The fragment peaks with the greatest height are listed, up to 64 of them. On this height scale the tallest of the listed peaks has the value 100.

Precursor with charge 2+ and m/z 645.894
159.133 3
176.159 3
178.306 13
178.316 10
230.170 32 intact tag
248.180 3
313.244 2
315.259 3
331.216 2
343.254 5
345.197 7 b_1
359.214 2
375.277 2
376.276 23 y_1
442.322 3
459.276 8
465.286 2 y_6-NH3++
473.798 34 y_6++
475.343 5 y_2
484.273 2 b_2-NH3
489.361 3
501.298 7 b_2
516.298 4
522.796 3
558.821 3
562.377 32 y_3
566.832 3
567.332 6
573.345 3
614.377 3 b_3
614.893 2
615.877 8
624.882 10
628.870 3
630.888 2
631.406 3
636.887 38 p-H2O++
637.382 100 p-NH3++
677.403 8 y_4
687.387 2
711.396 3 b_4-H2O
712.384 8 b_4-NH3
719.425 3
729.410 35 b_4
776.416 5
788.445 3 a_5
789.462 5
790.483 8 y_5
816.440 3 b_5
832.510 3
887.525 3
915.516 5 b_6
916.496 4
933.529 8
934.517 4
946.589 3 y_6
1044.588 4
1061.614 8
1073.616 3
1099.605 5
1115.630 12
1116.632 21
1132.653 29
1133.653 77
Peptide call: (+229.16)-DRIDSVK(+229.16)
Estimated confidence: 99%
Modified residues: a TMT 6/10/11-plex tag on the N-terminus and a TMT 6/10/11-plex tag on K7 | Theoretical neutral mass: 1289.7709 Da | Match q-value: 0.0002 | Order not fixed by the main ion series: none

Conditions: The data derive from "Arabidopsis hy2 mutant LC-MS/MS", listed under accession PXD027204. Sample: Arabidopsis thaliana. Experimental condition: strain: Col-4; material: seedlings; genotype: wild type; medium: half-strength Murashige and Skoog, 1% sucrose, agar; fraction: 5. Proteolysis: trypsin. Instrument used: Orbitrap Fusion Lumos. Fragmentation used: HCD.